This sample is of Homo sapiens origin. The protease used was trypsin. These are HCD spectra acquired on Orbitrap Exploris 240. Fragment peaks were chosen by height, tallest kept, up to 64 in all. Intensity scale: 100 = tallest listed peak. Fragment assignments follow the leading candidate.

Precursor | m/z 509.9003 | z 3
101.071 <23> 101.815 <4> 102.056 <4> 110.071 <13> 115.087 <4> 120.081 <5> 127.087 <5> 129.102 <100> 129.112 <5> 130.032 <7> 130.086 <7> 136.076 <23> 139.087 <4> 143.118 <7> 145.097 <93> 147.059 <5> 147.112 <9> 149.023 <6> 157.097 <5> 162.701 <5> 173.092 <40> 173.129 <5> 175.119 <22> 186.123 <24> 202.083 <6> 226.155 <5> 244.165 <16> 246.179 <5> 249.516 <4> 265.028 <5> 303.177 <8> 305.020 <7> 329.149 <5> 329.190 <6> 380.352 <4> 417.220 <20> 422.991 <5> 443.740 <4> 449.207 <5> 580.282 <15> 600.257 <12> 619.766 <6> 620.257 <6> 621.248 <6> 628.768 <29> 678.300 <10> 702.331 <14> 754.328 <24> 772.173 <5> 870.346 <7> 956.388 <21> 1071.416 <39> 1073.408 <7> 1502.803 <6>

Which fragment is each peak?
mz,ion
175.119,y1 +R
303.177,y2 +Q
417.220,y3 +N
580.282,y4 +Y
754.328,y5 +C[Propionamide]
956.388,y7 +SD
1071.416,y8 +D
600.257,y9++ +K
628.768,y10++ +G
678.300,y11++ +V
173.092,b2 +TA
619.766,y10-H2O++
620.257,y10-NH3++
145.097,a2
244.165,a3
129.102,int VG-CO
157.097,int VG
186.123,int GK
101.071,imm(Q)
129.112,imm(R)
136.076,imm(Y)

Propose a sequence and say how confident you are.
TAVGKDSDC[Propionamide]YNQR, 0.90

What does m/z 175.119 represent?
The peak at m/z 175.119 is the ion y1, which here means the last residue (R), charge 1+.